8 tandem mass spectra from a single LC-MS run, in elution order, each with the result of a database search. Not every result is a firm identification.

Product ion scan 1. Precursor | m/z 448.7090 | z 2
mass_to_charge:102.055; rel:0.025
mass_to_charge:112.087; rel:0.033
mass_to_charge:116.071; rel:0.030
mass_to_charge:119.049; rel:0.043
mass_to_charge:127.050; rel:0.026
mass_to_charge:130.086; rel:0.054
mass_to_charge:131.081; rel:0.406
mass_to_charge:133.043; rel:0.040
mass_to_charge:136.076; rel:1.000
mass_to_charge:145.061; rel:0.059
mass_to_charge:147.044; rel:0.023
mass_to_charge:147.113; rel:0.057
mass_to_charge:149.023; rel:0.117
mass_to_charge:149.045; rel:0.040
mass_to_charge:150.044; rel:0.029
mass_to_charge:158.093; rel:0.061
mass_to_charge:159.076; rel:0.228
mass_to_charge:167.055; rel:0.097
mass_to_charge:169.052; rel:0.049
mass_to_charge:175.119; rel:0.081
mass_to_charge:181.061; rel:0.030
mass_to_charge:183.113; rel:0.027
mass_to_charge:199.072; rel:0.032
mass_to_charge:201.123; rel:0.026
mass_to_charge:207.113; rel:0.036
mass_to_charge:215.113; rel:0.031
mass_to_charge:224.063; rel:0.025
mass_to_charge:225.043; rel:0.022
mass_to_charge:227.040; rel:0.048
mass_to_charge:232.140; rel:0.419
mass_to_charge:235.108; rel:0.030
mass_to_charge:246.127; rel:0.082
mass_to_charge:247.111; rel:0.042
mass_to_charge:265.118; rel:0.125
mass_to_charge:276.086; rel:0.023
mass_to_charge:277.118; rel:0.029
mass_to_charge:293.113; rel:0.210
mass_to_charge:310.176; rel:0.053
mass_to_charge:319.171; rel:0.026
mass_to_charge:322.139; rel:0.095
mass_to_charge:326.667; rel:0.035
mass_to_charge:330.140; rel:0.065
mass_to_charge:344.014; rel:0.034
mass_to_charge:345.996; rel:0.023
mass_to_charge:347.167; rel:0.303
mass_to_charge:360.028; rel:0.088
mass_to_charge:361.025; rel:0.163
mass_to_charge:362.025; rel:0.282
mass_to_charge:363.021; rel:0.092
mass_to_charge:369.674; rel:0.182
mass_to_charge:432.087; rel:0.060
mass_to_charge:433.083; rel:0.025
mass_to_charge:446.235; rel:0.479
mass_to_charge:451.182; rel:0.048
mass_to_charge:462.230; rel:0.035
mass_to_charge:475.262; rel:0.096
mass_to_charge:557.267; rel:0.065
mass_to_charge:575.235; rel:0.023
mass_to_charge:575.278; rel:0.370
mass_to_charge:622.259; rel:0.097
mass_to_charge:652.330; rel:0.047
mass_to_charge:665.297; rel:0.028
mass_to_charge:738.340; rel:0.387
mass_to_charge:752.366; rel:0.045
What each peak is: y1 (175.119), y2 (232.140), y3 (347.167), y4 (446.235), y5 (575.278), y6 (738.340), y6^2+ (369.674), b2 (159.076), b3 (322.139), b4 (451.182), y1-NH3 (158.093), y2-NH3 (215.113), y3-NH3 (330.140), y5-H2O (557.267), a2 (131.081), AY-CO internal (207.113), AY internal (235.108), YE-CO internal (265.118), YE internal (293.113), immonium E (102.055), immonium R-NH3 (112.087), immonium Y (136.076)
Likeliest peptide: SAYEVDGR - secure
Modifications: none
Theoretical neutral mass: 895.4036 Da
Species: Brugia malayi
Neutral mass: 895.403 Da

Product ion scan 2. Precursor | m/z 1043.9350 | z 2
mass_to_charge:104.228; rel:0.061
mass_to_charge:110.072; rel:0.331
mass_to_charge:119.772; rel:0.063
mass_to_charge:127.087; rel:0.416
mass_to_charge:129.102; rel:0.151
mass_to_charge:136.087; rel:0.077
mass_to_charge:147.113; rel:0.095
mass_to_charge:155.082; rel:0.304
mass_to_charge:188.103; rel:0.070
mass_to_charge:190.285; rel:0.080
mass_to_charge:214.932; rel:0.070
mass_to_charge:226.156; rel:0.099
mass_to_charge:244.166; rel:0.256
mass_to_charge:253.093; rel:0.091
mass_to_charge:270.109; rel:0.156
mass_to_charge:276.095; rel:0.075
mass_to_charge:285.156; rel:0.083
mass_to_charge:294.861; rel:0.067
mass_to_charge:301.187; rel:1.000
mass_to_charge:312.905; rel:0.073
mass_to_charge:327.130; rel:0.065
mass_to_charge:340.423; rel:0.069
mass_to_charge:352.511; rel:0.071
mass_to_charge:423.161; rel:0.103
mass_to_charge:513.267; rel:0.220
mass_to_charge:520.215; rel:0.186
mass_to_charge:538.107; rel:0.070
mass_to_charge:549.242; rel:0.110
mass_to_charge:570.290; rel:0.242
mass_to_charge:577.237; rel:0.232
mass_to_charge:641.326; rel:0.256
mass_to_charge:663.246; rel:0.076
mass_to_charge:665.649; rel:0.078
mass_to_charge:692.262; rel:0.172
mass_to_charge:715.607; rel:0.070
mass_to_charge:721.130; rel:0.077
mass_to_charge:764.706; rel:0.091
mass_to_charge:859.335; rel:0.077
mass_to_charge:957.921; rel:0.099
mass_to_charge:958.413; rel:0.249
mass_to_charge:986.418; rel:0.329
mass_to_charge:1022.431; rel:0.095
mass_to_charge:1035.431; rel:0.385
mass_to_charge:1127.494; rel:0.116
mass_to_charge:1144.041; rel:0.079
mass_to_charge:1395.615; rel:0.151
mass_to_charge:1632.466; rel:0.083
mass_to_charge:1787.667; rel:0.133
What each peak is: y1 (147.113), y2 (244.166), y3 (301.187), y5 (513.267), y6 (570.290), y7 (641.326), y12 (1127.494), y15 (1395.615), y20^2+ (957.921), y21^2+ (986.418), b3 (270.109), b6 (577.237), b7 (692.262), y1-H2O (129.102), y2-H2O (226.156), a6 (549.242), parent-NH3^2+ (1035.431), GP-CO internal (127.087), GP internal (155.082), HD internal (253.093), GPDG internal (327.130), P(ox)GHD internal (423.161), PP(ox)GHD internal (520.215), immonium H (110.072)
Likeliest peptide: DGPP(ox)GHDGPNGDQGEAGPDGPK - favoured
Neutral mass: 2085.855 Da

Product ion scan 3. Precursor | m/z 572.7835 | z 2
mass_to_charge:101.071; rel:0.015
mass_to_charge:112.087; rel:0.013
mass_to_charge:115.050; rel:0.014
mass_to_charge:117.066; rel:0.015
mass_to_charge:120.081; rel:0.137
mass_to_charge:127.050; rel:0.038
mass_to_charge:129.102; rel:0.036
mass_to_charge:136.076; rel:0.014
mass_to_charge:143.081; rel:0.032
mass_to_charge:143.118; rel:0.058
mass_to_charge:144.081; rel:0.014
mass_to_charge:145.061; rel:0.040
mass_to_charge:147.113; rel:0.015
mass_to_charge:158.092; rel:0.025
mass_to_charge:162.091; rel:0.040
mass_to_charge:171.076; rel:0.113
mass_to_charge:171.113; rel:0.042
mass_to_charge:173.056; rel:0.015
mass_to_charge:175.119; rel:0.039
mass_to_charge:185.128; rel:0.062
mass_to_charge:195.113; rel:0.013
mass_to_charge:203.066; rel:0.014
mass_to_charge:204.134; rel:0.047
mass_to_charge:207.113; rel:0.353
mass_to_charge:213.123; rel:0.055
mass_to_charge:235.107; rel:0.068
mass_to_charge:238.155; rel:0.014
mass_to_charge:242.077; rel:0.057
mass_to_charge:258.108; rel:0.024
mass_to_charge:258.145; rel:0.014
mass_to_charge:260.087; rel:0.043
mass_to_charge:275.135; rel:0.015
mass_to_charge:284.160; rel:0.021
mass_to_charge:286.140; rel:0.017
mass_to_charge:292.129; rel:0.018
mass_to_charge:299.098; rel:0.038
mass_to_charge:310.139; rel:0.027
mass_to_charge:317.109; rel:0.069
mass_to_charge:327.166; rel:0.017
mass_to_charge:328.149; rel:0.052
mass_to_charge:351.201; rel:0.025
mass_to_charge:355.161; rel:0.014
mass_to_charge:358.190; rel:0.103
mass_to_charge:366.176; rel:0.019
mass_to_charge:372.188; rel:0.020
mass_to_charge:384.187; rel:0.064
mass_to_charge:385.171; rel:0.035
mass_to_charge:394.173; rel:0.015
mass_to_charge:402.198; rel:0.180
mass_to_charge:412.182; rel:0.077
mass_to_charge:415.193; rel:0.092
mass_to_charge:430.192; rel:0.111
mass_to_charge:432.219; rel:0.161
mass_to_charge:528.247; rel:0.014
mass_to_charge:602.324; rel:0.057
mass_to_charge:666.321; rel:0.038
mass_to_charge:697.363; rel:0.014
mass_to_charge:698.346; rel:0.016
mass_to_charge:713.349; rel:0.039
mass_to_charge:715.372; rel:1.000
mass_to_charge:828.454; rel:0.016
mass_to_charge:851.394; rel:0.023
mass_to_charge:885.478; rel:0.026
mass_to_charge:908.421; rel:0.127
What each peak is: y1 (175.119), y4 (432.219), y6 (602.324), y7 (715.372), y7^2+ (358.190), y8 (828.454), y9 (885.478), b2 (145.061), b3 (260.087), b4 (317.109), b5 (430.192), b8 (713.349), y1-NH3 (158.092), y4-NH3 (415.193), y7-H2O (697.363), y7-NH3 (698.346), b2-H2O (127.050), b3-H2O (242.077), b4-H2O (299.098), b5-H2O (412.182), a2 (117.066), a5 (402.198), P(ox)G-CO internal (143.081), GL-CO internal (143.118), P(ox)G internal (171.076), GL internal (171.113), DG internal (173.056), SD internal (203.066), P(ox)GS internal (258.108), GLP(ox) internal (284.160), DGL internal (286.140), immonium R-NH3 (112.087)
Likeliest peptide: GSDGLP(ox)GLP(ox)GSR - favoured
Neutral mass: 1143.552 Da

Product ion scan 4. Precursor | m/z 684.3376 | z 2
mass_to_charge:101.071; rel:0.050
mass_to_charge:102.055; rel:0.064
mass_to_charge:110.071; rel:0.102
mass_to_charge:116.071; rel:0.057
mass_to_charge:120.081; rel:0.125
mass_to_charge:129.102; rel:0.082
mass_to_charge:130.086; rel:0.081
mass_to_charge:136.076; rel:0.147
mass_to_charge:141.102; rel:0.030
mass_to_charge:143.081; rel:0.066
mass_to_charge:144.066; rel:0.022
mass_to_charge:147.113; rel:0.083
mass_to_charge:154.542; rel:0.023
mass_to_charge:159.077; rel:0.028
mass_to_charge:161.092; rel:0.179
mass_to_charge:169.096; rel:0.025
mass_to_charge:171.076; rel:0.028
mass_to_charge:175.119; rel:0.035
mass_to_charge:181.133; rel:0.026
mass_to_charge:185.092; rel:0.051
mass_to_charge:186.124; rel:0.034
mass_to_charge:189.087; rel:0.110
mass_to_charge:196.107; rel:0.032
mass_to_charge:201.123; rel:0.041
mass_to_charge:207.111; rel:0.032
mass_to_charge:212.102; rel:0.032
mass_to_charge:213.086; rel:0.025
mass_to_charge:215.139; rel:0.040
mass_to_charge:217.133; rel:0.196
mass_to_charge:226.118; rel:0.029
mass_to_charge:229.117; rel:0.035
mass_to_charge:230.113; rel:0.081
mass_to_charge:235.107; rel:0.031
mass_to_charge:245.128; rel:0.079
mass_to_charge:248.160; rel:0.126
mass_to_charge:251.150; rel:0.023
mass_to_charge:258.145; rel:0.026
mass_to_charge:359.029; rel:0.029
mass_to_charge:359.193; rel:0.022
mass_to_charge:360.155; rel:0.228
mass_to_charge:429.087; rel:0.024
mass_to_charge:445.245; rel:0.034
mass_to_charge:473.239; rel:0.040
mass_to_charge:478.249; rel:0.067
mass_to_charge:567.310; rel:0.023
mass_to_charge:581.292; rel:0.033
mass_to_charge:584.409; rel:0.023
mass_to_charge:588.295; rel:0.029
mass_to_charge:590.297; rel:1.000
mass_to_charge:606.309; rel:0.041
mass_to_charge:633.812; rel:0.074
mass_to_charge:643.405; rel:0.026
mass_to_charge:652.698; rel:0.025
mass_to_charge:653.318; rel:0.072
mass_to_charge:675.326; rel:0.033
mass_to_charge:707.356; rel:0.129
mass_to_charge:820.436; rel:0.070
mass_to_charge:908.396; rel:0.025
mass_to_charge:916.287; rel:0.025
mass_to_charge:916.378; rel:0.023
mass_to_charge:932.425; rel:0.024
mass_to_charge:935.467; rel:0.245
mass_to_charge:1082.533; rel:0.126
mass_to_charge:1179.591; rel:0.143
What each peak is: y1 (147.113), y2 (248.160), y4 (478.249), y5 (606.309), y6 (707.356), y7 (820.436), y8 (935.467), y9 (1082.533), y10 (1179.591), y10^2+ (590.297), y11^2+ (633.812), b2 (189.087), y1-H2O (129.102), y1-NH3 (130.086), y3-H2O (359.193), y5-H2O (588.295), y10-H2O^2+ (581.292), b2-H2O (171.076), a2 (161.092), a3 (258.145), parent-H2O^2+ (675.326), SP internal (185.092), DL-CO internal (201.123), TQ-H2O internal (212.102), LT internal (215.139), PF-CO internal (217.133), DL internal (229.117), TQ internal (230.113), PF internal (245.128), PFD internal (360.155), PFDL internal (473.239), immonium Q (101.071), immonium E (102.055), immonium F (120.081)
Likeliest peptide: TSPFDLTQTETK - secure
Modifications: none
Theoretical neutral mass: 1366.6616 Da
Species: Brugia malayi
Neutral mass: 1366.661 Da

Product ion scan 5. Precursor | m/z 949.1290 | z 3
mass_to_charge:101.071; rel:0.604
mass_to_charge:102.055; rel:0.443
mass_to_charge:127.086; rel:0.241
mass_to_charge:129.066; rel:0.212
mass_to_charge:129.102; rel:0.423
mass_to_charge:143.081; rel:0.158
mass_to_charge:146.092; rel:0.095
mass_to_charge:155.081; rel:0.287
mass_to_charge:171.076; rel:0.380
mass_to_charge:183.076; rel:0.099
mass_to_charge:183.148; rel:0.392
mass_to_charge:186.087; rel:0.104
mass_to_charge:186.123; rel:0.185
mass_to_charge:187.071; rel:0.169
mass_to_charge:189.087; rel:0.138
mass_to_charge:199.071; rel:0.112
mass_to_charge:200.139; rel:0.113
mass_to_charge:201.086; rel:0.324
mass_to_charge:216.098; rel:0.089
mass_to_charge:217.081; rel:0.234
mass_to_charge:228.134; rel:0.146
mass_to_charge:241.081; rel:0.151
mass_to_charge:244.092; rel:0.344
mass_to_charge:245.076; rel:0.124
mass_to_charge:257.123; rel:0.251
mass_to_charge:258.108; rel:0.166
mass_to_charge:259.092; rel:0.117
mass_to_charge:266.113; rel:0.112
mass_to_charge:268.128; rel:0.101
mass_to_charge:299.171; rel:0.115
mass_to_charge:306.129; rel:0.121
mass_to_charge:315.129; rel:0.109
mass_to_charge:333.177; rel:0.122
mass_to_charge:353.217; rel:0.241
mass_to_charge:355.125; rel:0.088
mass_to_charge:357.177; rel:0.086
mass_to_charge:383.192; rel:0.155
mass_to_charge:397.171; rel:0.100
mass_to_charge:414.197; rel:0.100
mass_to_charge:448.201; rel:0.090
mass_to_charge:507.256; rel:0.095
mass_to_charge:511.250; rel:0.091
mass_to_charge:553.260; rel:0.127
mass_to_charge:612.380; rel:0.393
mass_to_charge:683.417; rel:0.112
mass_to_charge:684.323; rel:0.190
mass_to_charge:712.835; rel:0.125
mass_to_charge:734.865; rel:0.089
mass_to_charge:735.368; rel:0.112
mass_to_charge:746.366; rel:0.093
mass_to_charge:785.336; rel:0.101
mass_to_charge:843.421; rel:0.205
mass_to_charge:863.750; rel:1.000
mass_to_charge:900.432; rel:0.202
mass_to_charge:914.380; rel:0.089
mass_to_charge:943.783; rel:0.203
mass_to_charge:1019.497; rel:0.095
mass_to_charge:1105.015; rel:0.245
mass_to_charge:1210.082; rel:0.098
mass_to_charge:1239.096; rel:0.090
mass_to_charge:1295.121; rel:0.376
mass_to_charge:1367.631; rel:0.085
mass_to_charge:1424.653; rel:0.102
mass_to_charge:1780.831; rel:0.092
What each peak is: y3 (333.177), y4 (448.201), y7 (746.366), y8 (843.421), y9 (900.432), y14 (1367.631), y14^2+ (684.323), y15 (1424.653), y15^2+ (712.835), y19 (1780.831), y24^2+ (1105.015), y26^2+ (1210.082), y28^2+ (1295.121), y28^3+ (863.750), b2 (129.066), b3 (257.123), y1-H2O (129.102), a2 (101.071), GDA internal (244.092), P(ox)GS internal (258.108), P(ox)GP internal (268.128), GKP(ox) internal (299.171), GEAG internal (315.129), IGDA internal (357.177), PIGD internal (383.192), PP(ox)GE internal (397.171), P(ox)GKD internal (414.197), PP(ox)GKD internal (511.250), P(ox)GPIGD internal (553.260), immonium E (102.055)
Likeliest peptide: AGQP(ox)GPIGDAGKP(ox)GSVGPP(ox)GEAGPP(ox)GKDGEK - outside chance
Neutral mass: 2844.365 Da

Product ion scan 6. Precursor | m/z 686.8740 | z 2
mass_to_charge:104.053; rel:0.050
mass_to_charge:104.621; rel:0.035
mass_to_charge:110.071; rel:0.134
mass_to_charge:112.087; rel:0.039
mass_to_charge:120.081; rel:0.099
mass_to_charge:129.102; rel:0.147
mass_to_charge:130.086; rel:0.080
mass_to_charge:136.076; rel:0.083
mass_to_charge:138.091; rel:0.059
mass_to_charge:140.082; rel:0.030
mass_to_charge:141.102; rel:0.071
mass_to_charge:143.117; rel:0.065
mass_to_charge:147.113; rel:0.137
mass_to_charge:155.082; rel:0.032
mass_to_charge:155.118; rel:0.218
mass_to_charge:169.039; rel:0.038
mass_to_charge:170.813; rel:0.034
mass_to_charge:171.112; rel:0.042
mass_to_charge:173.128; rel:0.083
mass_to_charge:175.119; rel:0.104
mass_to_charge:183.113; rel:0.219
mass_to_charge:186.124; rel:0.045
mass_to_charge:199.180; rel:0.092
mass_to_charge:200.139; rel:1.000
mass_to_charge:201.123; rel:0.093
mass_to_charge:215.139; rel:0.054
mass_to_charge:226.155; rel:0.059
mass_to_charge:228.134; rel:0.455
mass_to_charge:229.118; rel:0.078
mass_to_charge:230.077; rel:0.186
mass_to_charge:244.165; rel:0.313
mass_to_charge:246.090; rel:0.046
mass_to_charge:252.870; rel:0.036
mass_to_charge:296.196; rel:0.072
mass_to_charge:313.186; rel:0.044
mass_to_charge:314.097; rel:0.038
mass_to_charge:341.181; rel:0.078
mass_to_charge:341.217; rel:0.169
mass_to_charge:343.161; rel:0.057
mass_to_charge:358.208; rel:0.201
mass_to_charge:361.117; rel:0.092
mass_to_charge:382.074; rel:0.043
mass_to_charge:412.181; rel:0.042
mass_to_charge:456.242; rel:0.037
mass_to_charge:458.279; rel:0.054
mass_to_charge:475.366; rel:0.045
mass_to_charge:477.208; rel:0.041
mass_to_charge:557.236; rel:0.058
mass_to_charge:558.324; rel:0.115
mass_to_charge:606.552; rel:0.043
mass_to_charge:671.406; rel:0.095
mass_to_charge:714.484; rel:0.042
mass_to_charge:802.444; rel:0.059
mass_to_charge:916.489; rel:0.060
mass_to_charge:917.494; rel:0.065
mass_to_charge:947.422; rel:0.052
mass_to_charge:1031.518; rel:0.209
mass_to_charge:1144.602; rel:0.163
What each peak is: y1 (147.113), y2 (244.165), y3 (358.208), y5 (558.324), y6 (671.406), y7 (802.444), y8 (916.489), y9 (1031.518), y10 (1144.602), b2 (228.134), b3 (341.217), b4 (456.242), y1-H2O (129.102), y1-NH3 (130.086), y2-H2O (226.155), y3-NH3 (341.181), a2 (200.139), TV-CO internal (173.128), TV-H2O internal (183.113), TV internal (201.123), LT internal (215.139), ID internal (229.118), DN internal (230.077), NM internal (246.090), IDN internal (343.161), DNM internal (361.117), immonium M (104.053), y8 M+1 (917.494)
Likeliest peptide: NLIDNMLTVNPK selected as M+1 - probable
Modifications: none
Theoretical neutral mass: 1370.7228 Da
Species: Brugia malayi
Neutral mass: 1371.733 Da (M+1 peak)

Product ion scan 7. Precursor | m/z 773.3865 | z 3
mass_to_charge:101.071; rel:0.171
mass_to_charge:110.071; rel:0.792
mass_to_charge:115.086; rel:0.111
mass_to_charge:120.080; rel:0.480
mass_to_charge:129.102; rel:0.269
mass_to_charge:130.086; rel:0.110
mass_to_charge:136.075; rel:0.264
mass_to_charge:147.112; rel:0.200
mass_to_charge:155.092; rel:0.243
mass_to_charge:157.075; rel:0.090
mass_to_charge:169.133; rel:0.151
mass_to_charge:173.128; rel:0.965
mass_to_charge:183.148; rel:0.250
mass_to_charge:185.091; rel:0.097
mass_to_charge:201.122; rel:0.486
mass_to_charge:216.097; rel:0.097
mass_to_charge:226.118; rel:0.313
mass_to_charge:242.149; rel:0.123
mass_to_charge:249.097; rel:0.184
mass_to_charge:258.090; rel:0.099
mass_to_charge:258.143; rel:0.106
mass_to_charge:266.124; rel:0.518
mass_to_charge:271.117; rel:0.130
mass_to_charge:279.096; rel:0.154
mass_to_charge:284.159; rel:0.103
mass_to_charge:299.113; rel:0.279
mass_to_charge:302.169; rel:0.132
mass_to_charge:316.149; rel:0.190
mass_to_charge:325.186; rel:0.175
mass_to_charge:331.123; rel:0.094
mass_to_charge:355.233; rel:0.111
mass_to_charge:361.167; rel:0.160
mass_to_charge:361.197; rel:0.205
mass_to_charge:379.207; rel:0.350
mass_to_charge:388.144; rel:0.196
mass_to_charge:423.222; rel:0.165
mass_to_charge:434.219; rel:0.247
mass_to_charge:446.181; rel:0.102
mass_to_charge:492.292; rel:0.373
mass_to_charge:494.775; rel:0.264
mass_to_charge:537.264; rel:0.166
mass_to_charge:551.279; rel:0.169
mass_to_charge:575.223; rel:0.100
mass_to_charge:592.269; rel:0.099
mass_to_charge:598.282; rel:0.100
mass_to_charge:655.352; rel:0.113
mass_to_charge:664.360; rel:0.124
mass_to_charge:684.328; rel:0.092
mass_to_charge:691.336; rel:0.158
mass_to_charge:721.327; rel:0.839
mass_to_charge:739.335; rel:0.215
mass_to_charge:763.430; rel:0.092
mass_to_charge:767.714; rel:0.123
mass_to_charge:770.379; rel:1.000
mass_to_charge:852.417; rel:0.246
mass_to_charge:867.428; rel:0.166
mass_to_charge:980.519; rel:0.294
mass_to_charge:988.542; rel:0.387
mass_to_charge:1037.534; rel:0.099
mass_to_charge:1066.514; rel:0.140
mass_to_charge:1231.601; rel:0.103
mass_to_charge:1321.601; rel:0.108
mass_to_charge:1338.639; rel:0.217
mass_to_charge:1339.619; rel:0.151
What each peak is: y1 (147.112), y3 (423.222), y4 (537.264), y5 (739.335), y6 (852.417), y8 (1066.514), b2 (266.124), b3 (379.207), b4 (492.292), b5 (655.352), b6 (770.379), b7 (867.428), b7^2+ (434.219), b8 (980.519), b9 (1037.534), b12^2+ (684.328), y1-H2O (129.102), y1-NH3 (130.086), y2-H2O (258.143), y5-H2O (721.327), y5-H2O^2+ (361.167), y11-NH3 (1321.601), b2-NH3 (249.097), b3-H2O (361.197), parent-NH3^3+ (767.714), TN internal (216.097), QL internal (242.149), YD internal (279.096), TND internal (331.123), QLI internal (355.233), GTND internal (388.144), PIGTND internal (598.282), immonium Q (101.071), immonium H (110.071), immonium F (120.080), immonium Y (136.075)
Likeliest peptide: HQLIYDPIGTNDVIW(ox)NFEK - probable
Modifications: oxidation on W15
Theoretical neutral mass: 2317.1379 Da
Neutral mass: 2317.138 Da

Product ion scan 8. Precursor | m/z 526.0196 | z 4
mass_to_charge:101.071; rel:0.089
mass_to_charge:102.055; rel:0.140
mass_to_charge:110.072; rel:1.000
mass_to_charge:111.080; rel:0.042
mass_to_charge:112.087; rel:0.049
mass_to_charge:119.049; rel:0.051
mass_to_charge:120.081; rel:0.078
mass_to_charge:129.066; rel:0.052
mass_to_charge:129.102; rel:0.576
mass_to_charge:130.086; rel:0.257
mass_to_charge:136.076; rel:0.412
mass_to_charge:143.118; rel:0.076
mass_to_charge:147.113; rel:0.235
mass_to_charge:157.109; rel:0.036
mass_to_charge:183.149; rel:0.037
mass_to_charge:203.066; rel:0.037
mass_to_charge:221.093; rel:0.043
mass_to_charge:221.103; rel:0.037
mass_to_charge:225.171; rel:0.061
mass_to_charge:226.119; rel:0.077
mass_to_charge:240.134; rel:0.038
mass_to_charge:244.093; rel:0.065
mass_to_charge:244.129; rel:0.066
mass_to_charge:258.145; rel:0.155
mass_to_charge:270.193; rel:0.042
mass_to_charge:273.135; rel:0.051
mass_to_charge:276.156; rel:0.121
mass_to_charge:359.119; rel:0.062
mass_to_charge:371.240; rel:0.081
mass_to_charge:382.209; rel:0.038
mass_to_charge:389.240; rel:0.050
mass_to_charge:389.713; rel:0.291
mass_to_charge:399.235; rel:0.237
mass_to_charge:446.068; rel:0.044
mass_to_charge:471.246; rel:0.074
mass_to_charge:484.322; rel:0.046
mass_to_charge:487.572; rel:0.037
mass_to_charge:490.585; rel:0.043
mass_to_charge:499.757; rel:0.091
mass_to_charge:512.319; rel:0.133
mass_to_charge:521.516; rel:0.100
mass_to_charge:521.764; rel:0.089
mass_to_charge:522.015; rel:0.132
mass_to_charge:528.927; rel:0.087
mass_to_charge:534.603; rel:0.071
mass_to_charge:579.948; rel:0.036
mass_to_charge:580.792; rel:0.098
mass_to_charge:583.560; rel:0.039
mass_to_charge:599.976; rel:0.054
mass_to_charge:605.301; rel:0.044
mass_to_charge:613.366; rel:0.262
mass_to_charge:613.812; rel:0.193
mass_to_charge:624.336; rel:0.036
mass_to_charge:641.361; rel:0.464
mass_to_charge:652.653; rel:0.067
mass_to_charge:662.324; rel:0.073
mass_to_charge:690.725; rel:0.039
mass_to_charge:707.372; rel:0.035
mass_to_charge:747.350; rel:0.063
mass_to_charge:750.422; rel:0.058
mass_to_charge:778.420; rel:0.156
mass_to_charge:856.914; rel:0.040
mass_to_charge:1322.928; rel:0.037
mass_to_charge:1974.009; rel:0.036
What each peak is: y1 (147.113), y2 (276.156), y3 (389.240), y6 (747.350), y10^2+ (580.792), y11^2+ (662.324), y12^3+ (487.572), b2 (270.193), b3 (399.235), b4 (512.319), b5 (641.361), b6 (778.420), b6^2+ (389.713), b7^2+ (471.246), b8^2+ (499.757), b10^2+ (613.812), b12^3+ (490.585), b13^3+ (528.927), b14^2+ (856.914), y1-H2O (129.102), y1-NH3 (130.086), y2-H2O (258.145), b3-NH3 (382.209), b5-NH3 (624.336), b10-NH3^2+ (605.301), a3 (371.240), a4 (484.322), a5 (613.366), a6 (750.422), parent-H2O^4+ (521.516), parent-NH3^4+ (521.764), YG internal (221.093), N(deam)Q internal (244.093), DK internal (244.129), DN(deam)Q internal (359.119), immonium Q (101.071), immonium E (102.055), immonium H (110.072), immonium R-NH3 (112.087), immonium Y (136.076), parent-NH3^4+ M+1 (522.015)
Likeliest peptide: RLELEHYGLDKDN(deam)QIEK - favoured / RLELEHYGLDKDNQ(deam)IEK - outside chance
Species: Brugia malayi
Neutral mass: 2100.049 Da

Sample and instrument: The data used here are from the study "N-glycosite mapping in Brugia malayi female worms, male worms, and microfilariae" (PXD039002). organism=Brugia malayi. Experimental condition: material: whole worms; time: adult male; treatment: PNGase F deglycosylation in 18O water; extract: total tryptic peptides (no enrichment). Enzyme: trypsin. The measurements were made on Q Exactive.